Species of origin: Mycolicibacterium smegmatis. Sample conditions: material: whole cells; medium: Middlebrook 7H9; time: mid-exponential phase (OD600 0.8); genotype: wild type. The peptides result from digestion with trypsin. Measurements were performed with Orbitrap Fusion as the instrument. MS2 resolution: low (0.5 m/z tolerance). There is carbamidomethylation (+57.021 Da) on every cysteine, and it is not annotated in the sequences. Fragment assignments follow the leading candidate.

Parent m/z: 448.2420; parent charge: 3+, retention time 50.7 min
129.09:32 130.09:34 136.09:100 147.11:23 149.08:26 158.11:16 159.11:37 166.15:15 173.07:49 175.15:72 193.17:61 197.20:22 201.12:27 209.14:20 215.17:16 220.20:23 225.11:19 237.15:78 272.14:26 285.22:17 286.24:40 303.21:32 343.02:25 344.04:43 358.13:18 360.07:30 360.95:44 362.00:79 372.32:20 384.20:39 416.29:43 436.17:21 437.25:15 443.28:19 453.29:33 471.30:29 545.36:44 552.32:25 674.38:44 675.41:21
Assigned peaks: 175.15 (y1 +R); 303.21 (y2 +Q); 416.29 (y3 +L); 545.36 (y4 +E); 674.38 (y5 +E); 237.15 (b2 +VH); 384.20 (b3 +F); 471.30 (b4 +S); 158.11 (y1-NH3); 285.22 (y2-H2O); 453.29 (b4-H2O); 552.32 (b5-H2O); 209.14 (a2); 443.28 (a4); 675.41 (y5 isotope)
Peptide: VHFSVVEELQR (99%)
Mods: none
Calculated mass: 1341.7041 Da
Precursor error: +0.1 ppm
Matched intensity: 39%
Cleavages seen: 8 of 10
Protein's organism: Mycolicibacterium smegmatis